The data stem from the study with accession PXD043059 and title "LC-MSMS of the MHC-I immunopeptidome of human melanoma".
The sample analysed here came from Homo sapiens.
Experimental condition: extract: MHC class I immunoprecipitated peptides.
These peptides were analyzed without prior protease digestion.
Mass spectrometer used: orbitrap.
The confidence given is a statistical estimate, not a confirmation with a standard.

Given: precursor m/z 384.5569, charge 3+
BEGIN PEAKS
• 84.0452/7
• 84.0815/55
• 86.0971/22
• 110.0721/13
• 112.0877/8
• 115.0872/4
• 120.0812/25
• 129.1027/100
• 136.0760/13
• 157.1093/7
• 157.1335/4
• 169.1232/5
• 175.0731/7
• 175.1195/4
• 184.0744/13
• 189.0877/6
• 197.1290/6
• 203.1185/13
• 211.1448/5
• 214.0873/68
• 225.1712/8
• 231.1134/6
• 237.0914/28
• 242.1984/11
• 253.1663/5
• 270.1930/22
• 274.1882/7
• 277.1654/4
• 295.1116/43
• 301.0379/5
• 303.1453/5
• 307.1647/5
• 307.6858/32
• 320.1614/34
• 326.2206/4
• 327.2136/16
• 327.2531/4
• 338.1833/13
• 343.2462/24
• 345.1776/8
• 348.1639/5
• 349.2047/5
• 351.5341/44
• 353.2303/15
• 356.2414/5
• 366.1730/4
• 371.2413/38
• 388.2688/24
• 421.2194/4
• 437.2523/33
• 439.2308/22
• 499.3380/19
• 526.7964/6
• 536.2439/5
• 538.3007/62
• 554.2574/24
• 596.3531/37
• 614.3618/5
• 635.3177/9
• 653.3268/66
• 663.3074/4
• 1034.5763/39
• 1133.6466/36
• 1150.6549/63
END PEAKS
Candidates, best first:
1) RLTKDTYRV | 99%
Mass error: +2.6 ppm; Intensity explained: 44%; Protein match: NADH-cytochrome b5 reductase-like (CYB5RL, Q6IPT4); Taxon: Homo sapiens
Ion assignments: 84.0815 imm. K-NH3 | 86.0971 imm. L/I | 112.0877 imm. R-NH3 | 136.0760 imm. Y | 242.1984 a2 | 253.1663 b2-NH3 | 270.1930 b2 | 274.1882 y2 | 307.6858 b5 2+ | 343.2462 a3 | 345.1776 internal TKD | 349.2047 b6-H2O 2+ | 353.2303 b3-H2O | 371.2413 b3 | 421.2194 internal TYR | 437.2523 y3 | 499.3380 b4 | 536.2439 internal DTYR | 538.3007 y4 | 596.3531 b5-H2O | 614.3618 b5 | 635.3177 y5-H2O | 653.3268 y5 | 1034.5763 b8